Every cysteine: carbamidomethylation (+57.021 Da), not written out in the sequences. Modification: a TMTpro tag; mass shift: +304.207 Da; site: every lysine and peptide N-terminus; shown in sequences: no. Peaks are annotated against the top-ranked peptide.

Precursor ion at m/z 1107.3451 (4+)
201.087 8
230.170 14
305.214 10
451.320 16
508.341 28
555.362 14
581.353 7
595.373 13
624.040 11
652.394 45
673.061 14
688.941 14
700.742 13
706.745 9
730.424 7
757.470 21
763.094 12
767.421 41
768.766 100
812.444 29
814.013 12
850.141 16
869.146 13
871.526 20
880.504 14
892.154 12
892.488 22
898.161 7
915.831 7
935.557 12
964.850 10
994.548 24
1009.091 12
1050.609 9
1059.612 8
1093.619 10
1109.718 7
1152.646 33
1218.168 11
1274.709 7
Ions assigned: y1 +K 451.32, y2 +G 508.34, y3 +S 595.37, y4 +G 652.39, b5 1109.72, b5²⁺ 555.36, b8²⁺ +PVA 688.94, b9²⁺ +H 757.47, b10²⁺ +I 814.01, b11²⁺ +D 871.53, b11³⁺ 581.35, b12²⁺ +Q 935.56, b12³⁺ 624.04, b13²⁺ +F 1009.09, b13³⁺ 673.06, b14²⁺ +T 1059.61, b14³⁺ 706.75, b15³⁺ +A 730.42, b16²⁺ +D 1152.65, b16³⁺ 768.77, b17²⁺ +M 1218.17, b17³⁺ 812.44, b18²⁺ +L 1274.71, b18³⁺ 850.14, b19³⁺ +G 869.15, b20³⁺ +S 898.16, b22³⁺ +AE 964.85, b14-H2O²⁺ 1050.61, int. AE 201.09, whole tag 305.21
ID: TIGTKPVAHIDQFTADMLGSAELAEEVNLNGSGK
Match confidence: confident, 99%
Alternative assignments: -
Theoretical neutral mass: 4425.3672 Da; Share of listed intensity explained: 75%; Backbone bonds with an ion: 19 of 33; Source protein: T-complex protein 1 subunit delta (CCT4, P50991); Species: Homo sapiens; Precursor neutral mass: 4425.351 Da

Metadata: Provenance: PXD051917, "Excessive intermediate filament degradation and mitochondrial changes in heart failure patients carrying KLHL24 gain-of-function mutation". The sample was prepared from Homo sapiens. Protein cleavage by trypsin. The peptide ions were fragmented by HCD; the mass spectrometer was Orbitrap Exploris 480.